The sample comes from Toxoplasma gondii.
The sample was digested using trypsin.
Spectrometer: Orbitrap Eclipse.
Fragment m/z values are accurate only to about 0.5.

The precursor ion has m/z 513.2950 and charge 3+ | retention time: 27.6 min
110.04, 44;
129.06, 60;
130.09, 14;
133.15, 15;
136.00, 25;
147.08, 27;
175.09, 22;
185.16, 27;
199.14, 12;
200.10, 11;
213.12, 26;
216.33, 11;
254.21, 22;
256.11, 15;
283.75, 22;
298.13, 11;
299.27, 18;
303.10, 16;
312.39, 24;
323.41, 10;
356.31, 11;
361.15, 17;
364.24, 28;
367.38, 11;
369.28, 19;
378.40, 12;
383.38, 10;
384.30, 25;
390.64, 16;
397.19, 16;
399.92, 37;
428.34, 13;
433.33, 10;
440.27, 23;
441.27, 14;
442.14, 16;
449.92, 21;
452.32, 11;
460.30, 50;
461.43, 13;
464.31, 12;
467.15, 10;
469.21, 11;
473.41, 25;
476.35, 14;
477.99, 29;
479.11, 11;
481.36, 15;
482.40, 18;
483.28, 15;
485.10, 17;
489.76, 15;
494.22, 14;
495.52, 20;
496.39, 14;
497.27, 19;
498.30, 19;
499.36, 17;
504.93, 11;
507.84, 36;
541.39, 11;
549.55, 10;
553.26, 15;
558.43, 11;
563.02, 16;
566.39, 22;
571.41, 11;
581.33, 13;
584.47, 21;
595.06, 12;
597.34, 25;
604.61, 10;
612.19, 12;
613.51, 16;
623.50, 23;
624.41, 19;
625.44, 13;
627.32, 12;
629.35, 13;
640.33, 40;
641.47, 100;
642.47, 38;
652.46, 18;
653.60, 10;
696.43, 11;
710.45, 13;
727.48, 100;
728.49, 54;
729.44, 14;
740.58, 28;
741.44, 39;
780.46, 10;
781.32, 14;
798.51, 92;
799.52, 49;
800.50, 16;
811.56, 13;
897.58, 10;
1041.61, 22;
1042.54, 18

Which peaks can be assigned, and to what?
147.08: y1 +K
303.10: y3 +GV
440.27: y4 +H
640.33: y6 +EA
727.48: y7 +S
798.51: y8 +A
399.92: y8^2
897.58: y9 +V
477.99: y10^2 +G
1041.61: y11 +S
384.30: b4
497.27: b5 +L
584.47: b6 +S
641.47: b7 +G
740.58: b8 +V
811.56: b9 +A
129.06: y1-18
566.39: b6-18
696.43: b15^2 or y15-18^2
110.04: imm H
642.47: b7 13C
728.49: y7 13C
799.52: y8 13C
1042.54: y11 13C

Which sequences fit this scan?
KAALLSGVASEAHGVK (prob. 0.99)

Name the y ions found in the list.
y1, y3, y4, y6, y7, y8, y9, y10 and y11.